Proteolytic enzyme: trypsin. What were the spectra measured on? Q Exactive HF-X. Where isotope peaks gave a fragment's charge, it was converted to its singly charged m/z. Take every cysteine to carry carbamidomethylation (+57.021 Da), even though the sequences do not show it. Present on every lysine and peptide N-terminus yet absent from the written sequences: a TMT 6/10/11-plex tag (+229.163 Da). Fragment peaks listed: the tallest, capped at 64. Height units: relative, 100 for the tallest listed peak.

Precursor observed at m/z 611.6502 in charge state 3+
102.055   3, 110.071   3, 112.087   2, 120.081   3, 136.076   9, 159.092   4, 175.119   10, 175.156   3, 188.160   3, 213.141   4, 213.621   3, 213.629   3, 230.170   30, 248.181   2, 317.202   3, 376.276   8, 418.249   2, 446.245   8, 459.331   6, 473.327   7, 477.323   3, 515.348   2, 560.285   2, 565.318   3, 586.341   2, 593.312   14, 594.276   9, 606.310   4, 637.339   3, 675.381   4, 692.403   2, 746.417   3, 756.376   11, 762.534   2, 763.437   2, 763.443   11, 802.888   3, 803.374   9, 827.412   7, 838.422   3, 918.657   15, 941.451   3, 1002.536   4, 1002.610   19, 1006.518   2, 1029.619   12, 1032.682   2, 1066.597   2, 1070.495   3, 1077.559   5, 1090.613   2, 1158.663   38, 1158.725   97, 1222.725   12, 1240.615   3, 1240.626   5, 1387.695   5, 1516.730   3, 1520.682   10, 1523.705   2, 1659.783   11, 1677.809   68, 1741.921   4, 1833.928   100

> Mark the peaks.
175.119,y1
692.403,y3
763.443,y4
1006.518,y6
1077.559,y7
1240.626,y8
1387.695,y9
1516.730,y10
317.202,b1
446.245,b2
593.312,b3
756.376,b4
827.412,b5
941.451,b6
1070.495,b7
515.348,y2-17
675.381,y3-17
746.417,y4-17
418.249,a2
565.318,a3
102.055,E immonium
112.087,R-17 immonium
120.081,F immonium
136.076,Y immonium
230.170,intact tag

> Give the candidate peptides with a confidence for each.
SEFYANEACKR [firm, 99%]

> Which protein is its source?
Acyl-coenzyme A thioesterase 1 (ACOT1, Q86TX2), residues 331 to 341 (shared; other genes: 1).